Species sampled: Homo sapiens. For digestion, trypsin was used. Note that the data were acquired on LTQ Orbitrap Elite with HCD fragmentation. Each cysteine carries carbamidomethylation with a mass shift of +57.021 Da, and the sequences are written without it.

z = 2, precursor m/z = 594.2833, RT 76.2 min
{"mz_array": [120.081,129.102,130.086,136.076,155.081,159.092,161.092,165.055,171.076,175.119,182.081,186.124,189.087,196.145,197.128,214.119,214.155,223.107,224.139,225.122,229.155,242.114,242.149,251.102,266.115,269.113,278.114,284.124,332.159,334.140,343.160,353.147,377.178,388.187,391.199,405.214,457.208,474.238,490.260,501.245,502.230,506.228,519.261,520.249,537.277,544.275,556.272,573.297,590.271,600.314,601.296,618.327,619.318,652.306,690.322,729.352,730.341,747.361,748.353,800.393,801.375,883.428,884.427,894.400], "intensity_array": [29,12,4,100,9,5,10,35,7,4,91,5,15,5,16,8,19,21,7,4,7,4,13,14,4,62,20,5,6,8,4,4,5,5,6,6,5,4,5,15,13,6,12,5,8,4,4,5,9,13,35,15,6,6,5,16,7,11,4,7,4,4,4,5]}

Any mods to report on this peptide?
Negative.

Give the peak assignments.
m/z 136.08: imm(Y)
m/z 161.09: int(TS-CO)
m/z 171.08: int(TS-H2O)
m/z 182.08: y1
m/z 186.12: int(NV-CO)
m/z 189.09: int(TS)
m/z 214.12: int(NV)
m/z 214.16: a2
m/z 224.14: b2-H2O
m/z 225.12: b2-NH3
m/z 242.15: b2
m/z 251.10: y2-H2O
m/z 269.11: y2
m/z 278.11: int(YN)
m/z 343.16: int(NVE)
m/z 388.19: b3-NH3
m/z 391.20: int(LYN)
m/z 405.21: b3
m/z 501.25: b4-H2O
m/z 502.23: b4-NH3
m/z 506.23: int(YNVE)
m/z 519.26: b4
m/z 600.31: b5-H2O
m/z 601.30: b5-NH3
m/z 618.33: b5
m/z 729.35: b6-H2O
m/z 730.34: b6-NH3
m/z 747.36: b6
m/z 800.39: b7-H2O
m/z 801.38: b7-NH3

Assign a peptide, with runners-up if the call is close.
* QLYNVEATSY, 0.99

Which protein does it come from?
Complement C3 (C3, P01024), residues 1226 to 1235.

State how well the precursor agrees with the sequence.
With a calculated m/z of 594.2826, the error comes to +1.2 ppm.

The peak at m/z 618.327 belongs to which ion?
Identity of m/z 618.327: b5 - the first 5 residues (QLYNV), charge 1+.